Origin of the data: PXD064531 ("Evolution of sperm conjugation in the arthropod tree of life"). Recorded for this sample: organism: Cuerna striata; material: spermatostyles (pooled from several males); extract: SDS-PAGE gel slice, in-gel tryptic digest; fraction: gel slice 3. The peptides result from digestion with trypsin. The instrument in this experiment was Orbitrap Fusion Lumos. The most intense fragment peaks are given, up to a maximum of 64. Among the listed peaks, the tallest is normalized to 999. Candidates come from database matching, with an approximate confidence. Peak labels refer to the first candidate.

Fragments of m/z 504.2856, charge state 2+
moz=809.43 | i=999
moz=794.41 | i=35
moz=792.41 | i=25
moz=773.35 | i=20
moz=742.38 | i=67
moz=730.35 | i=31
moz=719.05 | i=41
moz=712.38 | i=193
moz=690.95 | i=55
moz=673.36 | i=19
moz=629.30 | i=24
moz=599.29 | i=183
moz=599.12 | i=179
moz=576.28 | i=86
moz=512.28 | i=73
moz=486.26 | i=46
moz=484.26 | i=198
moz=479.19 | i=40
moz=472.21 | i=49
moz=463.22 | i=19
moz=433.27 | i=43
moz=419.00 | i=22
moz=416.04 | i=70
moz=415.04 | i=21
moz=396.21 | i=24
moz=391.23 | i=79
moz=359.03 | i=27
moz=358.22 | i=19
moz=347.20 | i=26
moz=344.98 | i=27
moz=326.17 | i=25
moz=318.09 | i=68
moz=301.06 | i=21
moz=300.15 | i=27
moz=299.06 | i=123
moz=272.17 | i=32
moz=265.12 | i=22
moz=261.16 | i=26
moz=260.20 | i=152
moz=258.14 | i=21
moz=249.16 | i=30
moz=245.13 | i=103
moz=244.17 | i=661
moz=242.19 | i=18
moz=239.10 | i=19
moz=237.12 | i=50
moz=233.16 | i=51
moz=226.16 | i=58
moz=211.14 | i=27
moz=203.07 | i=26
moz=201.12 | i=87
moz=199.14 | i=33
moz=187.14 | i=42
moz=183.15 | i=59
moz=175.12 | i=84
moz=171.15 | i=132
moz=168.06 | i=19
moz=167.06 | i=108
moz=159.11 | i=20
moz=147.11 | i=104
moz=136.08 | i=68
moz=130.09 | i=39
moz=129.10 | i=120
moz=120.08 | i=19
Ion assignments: 175.12 = y1 | 347.20 = y3 | 484.26 = y4 | 599.29 = y5 | 300.15 = y5²⁺ | 712.38 = y6 | 809.43 = y7 | 199.14 = b2 | 792.41 = y7-NH3 | 396.21 = y7-H2O²⁺ | 171.15 = a2 | 326.17 = internal-PLD
Candidate: VVPLDHATR - 99%
Error: +0.7 ppm | Matched intensity: 37% | Cleavages seen: 6 of 8 | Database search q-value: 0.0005 | Source protein: Uncharacterized protein (g.26268, A0A1B6EI28) | Residues whose order the peaks leave open: A7-T8